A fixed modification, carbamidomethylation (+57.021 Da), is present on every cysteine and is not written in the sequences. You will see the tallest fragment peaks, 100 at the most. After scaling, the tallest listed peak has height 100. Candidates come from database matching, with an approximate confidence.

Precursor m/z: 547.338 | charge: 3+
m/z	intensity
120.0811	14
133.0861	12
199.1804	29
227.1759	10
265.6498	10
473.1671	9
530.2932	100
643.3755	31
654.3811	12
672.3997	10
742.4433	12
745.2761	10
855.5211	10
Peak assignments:
530.2932	y6
265.6498	y6 2+
643.3755	y7 +L
742.4433	y8 +V
855.5211	y9 +L
227.1759	b2 +IL
654.3811	b7-H2O
199.1804	a2
Leading candidate: ILSGISTLLVLPTGAGK
Match confidence: probable, 90%
Also possible: none
Modifications: none
Molecular formula: C75H134N18O22
Theoretical neutral mass: 1638.9920 Da
Cleavages seen: 5 of 16
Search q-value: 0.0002
Protein's organism: Mus musculus
Neutral mass: 1638.992 Da

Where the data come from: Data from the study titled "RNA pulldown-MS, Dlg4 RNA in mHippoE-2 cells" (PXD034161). Sample: Mus musculus. Sample details: strain: mHippoE-2; material: hippocampal cell line lysate; extract: RNA pulldown, streptavidin-agarose, biotin elution. Peptides were generated by digestion with trypsin. What were the spectra measured on? Q Exactive HF.